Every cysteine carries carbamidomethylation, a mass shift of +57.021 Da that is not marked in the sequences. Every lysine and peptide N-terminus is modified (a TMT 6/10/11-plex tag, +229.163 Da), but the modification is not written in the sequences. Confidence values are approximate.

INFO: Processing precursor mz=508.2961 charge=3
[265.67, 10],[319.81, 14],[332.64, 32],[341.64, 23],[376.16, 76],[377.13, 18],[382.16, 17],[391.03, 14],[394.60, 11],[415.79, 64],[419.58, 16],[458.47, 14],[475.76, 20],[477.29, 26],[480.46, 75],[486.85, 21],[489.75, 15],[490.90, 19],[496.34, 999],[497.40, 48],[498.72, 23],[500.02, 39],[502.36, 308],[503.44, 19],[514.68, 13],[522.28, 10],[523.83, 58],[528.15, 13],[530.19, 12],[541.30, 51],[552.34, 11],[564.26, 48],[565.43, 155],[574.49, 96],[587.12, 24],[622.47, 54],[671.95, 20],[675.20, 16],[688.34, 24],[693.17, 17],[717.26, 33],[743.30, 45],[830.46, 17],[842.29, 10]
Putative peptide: SAESLLESTK (confidence 99%)
Modified residues: only the fixed ones
Elemental formula: C60[13C]8H117N13[15N]2O23
Explained intensity: 36%
Cleavages seen: 5 of 9
Residues whose order the peaks leave open: S1-L5
Assigned peaks: y1 = 376.16, y1 isotope = 377.13, b6++ = 415.79, y2 = 477.29, b7++ = 480.46, precursor-H2O+++ = 502.36, b8++ = 523.83, y3 = 564.26, b9-H2O++ = 565.43, b9++ = 574.49, b5 = 717.26

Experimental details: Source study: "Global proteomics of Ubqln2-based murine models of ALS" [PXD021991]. The study covers Homo sapiens and Mus musculus. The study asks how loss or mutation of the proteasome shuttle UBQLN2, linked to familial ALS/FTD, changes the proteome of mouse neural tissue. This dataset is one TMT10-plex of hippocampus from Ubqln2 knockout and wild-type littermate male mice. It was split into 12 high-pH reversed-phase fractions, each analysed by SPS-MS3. Sample conditions: material: hippocampus; tmt channels: Ubqln2 knockout and wild type littermates mixed; method: TMT10-plex SPS-MS3, Orbitrap Fusion; fraction: 5. Enzyme used for proteolysis: trypsin. Fragmentation technique: CID. Expect fragment mass errors of up to 0.5 m/z.